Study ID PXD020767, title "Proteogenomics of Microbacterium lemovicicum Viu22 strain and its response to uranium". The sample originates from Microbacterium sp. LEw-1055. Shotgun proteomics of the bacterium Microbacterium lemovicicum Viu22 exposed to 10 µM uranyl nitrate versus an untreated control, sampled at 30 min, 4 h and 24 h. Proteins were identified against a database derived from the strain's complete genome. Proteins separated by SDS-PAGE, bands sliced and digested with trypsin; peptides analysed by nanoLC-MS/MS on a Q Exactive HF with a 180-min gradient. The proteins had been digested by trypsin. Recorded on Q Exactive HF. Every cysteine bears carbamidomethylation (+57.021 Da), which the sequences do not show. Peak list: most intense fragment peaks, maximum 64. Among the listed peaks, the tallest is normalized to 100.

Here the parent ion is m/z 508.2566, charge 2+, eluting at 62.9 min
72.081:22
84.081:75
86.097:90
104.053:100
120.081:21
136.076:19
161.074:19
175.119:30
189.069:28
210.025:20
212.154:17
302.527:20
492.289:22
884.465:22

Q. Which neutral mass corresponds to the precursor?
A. 1014.499 Da, obtained as 2 × (m/z − 1.00728).

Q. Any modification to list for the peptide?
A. No modifications to list.

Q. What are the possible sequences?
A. MGATYFLGR (98%)

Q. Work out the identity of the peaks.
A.
* 86.097 = imm. L/I
* 104.053 = imm. M
* 120.081 = imm. F
* 136.076 = imm. Y
* 161.074 = a2
* 175.119 = y1
* 189.069 = b2
* 492.289 = y4
* 884.465 = y8

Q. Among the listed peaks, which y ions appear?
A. y1, y4 and y8.

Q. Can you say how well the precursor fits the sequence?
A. Referenced to the computed m/z of 508.2551, the error is +2.9 ppm.

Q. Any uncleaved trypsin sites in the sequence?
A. None.